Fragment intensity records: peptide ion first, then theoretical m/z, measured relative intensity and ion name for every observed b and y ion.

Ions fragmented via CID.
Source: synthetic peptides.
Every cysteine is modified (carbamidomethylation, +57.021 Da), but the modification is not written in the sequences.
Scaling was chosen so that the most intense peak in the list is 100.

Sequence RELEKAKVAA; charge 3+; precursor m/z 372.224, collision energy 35
> 855.505 : 1 b7
> 829.514 : 1 y8
> 727.410 : 5 b6
> 716.430 : 1 y7
> 656.373 : 8 b5
> 587.388 : 18 y6
> 528.278 : 100 b4
> 513.309 : 74 b9++
> 479.782 : 2 y9++
> 477.790 : 47 b8++
> 459.293 : 86 y5
> 428.256 : 41 b7++
> 415.261 : 26 y8++
> 399.235 : 62 b3
> 388.255 : 13 y4
> 364.208 : 7 b6++
> 358.719 : 3 y7++
> 328.690 : 4 b5++
> 294.197 : 36 y6++
> 286.151 : 68 b2
> 264.642 : 2 b4++
> 260.160 : 5 y3
> 230.150 : 3 y5++
> 200.121 : 10 b3++
> 161.092 : 15 y2

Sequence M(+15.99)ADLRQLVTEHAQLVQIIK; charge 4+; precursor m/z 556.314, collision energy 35
> 1381.689 : 1 b12
> 1173.593 : 1 b10
> 1049.647 : 1 y9
> 1044.551 : 1 b9
> 1038.567 : 1 b18++
> 1038.102 : 1 y18++
> 1002.584 : 1 y17++
> 982.025 : 1 b17++
> 943.503 : 1 b8
> 925.483 : 1 b16++
> 912.588 : 1 y8
> 888.528 : 1 y15++
> 861.454 : 1 b15++
> 844.435 : 1 b7
> 841.551 : 2 y7
> 811.920 : 1 b14++
> 810.478 : 1 y14++
> 755.378 : 1 b13++
> 746.448 : 3 y13++
> 731.350 : 2 b6
> 713.492 : 3 y6
> 692.714 : 13 b18+++
> 692.404 : 13 y18+++
> 691.348 : 3 b12++
> 689.906 : 13 y12++
> 668.725 : 26 y17+++
> 655.830 : 2 b11++
> 640.372 : 16 y11++
> 630.383 : 17 y16+++
> 617.324 : 1 b16+++
> 603.292 : 1 b5
> 600.408 : 2 y5
> 592.688 : 2 y15+++
> 589.848 : 1 y10++
> 587.300 : 1 b10++
> 574.638 : 1 b15+++
> 540.654 : 100 y14+++
> 525.327 : 3 y9++
> 522.779 : 1 b9++
> 501.340 : 1 y4
> 472.255 : 2 b8++
> 461.235 : 1 b12+++
> 460.273 : 2 y12+++
> 456.797 : 2 y8++
> 447.191 : 1 b4
> 437.556 : 1 b11+++
> 427.250 : 1 y11+++
> 422.721 : 3 b7++
> 421.279 : 1 y7++
> 393.568 : 1 y10+++
> 373.281 : 1 y3
> 366.179 : 2 b6++
> 357.250 : 1 y6++
> 350.554 : 1 y9+++
> 334.107 : 2 b3
> 302.150 : 1 b5++
> 300.708 : 1 y5++
> 260.197 : 1 y2
> 251.173 : 1 y4++
> 219.080 : 1 b2
> 187.144 : 1 y3++

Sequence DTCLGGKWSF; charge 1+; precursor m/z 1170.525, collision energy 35
> 1055.498 : 64 y9
> 1005.446 : 48 b9
> 954.450 : 11 y8
> 918.414 : 100 b8
> 794.420 : 10 y7
> 732.334 : 17 b7
> 681.336 : 18 y6
> 624.314 : 8 y5
> 604.240 : 15 b6
> 567.293 : 7 y4
> 547.218 : 8 b5
> 490.197 : 5 b4
> 439.198 : 2 y3
> 377.113 : 5 b3

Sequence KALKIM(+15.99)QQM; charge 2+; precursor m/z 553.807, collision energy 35
> 978.511 : 78 y8
> 957.555 : 9 b8
> 907.474 : 44 y7
> 829.496 : 39 b7
> 794.390 : 36 y6
> 701.438 : 25 b6
> 666.295 : 39 y5
> 479.281 : 100 b8++
> 454.241 : 16 y7++
> 441.318 : 64 b4
> 415.252 : 16 b7++
> 406.175 : 15 y3
> 397.699 : 6 y6++
> 351.223 : 4 b6++
> 313.223 : 39 b3
> 278.117 : 26 y2
> 221.163 : 1 b4++
> 200.139 : 7 b2

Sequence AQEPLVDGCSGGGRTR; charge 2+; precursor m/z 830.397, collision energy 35
> 1485.675 : 2 b15
> 1460.691 : 1 y14
> 1384.627 : 2 b14
> 1331.648 : 1 y13
> 1234.596 : 1 y12
> 1228.526 : 1 b13
> 1171.505 : 1 b12
> 1121.512 : 1 y11
> 1114.483 : 1 b11
> 1057.462 : 1 b10
> 1022.443 : 3 y10
> 970.430 : 1 b9
> 907.416 : 100 y9
> 850.395 : 1 y8
> 810.399 : 1 b8
> 753.378 : 24 b7
> 743.341 : 1 b15++
> 730.849 : 8 y14++
> 692.817 : 1 b14++
> 690.364 : 3 y7
> 666.328 : 81 y13++
> 638.351 : 10 b6
> 617.802 : 1 y12++
> 603.332 : 2 y6
> 561.259 : 2 y11++
> 539.282 : 3 b5
> 511.725 : 2 y10++
> 489.289 : 1 y4
> 454.212 : 34 y9++
> 432.268 : 1 y3
> 426.198 : 6 b4
> 329.146 : 2 b3
> 276.167 : 2 y2